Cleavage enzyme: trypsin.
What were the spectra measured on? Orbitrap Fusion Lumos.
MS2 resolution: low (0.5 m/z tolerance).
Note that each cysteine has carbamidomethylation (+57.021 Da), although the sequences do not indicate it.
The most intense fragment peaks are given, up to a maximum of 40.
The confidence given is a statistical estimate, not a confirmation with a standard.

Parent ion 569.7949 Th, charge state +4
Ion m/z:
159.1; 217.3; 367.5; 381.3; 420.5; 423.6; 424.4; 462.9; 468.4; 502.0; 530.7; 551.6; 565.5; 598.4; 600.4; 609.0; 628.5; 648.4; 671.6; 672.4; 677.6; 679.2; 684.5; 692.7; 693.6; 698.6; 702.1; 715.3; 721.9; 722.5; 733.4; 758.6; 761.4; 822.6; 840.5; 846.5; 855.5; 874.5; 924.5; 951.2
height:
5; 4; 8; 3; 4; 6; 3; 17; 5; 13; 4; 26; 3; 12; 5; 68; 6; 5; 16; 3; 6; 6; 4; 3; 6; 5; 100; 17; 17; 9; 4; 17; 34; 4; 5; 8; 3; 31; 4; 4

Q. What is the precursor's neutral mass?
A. Applying (m/z − 1.00728) × 4 yields 2275.150 Da.

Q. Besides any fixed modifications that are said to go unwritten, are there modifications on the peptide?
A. Nope.

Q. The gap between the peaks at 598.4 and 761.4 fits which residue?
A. The two peaks differ by 163.0; this matches tyrosine (Y), residue mass 163.1.

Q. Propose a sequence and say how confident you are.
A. IQRAEYLWDVYHELRER
Probability: 99%

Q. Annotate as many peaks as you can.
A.
immonium W	159.1
y7++	502.0
y8++	551.6
precursor-H2O++++	565.5
b5+	598.4
y9++	609.0
y5-H2O+	684.5
y10++	702.1
y16+++	721.9
a6+	733.4
y11++	758.6
b6+	761.4
a7+	846.5
b7+	874.5

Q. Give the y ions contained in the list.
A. y7, y8, y9, y10, y11 and y16.

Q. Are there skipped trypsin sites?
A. 2, namely after R3 and R15.

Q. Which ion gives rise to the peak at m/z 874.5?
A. At m/z 874.5 the ion is b7+, which denotes the first 7 residues (IQRAEYL), charge 1+.